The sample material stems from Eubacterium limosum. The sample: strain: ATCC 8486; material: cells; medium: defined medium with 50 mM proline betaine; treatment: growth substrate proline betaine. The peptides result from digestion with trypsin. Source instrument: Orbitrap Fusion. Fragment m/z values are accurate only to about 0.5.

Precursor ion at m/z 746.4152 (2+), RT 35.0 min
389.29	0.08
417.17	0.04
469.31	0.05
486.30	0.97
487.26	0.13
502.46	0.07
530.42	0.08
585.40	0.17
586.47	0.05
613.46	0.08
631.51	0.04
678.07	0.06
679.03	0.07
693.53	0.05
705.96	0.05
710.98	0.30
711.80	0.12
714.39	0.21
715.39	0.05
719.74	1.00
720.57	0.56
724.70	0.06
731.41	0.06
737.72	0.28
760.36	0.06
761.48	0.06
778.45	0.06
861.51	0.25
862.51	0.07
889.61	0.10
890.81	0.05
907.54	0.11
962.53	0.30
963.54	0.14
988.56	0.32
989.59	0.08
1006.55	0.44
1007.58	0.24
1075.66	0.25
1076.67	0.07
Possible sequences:
  FGLVLTFEVPNQK	0.99
Modified residues: none | Calculated monoisotopic mass: 1490.8133 Da | Intensity explained: 64% | Backbone bonds with an ion: 6 of 12 | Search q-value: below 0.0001 | Precursor neutral mass: 1490.816 Da
What each peak is: y4 (486.30), b9 (1006.55), b9-H2O (988.56), y8 (962.53), precursor-H2O^2+ (737.72), y9 (1075.66), y7 (861.51), b9 13C (1007.58), y6 (714.39), y5 (585.40), y8 13C (963.54), y4 13C (487.26), b8 (907.54), b8-H2O (889.61), b5 (530.42), b6-H2O (613.46), y7 13C (862.51), a5 (502.46), y9 13C (1076.67), b7-NH3 (761.48), b7 (778.45), y5 13C (586.47), y6 13C (715.39), y4-NH3 (469.31), b4 (417.17), b6 (631.51)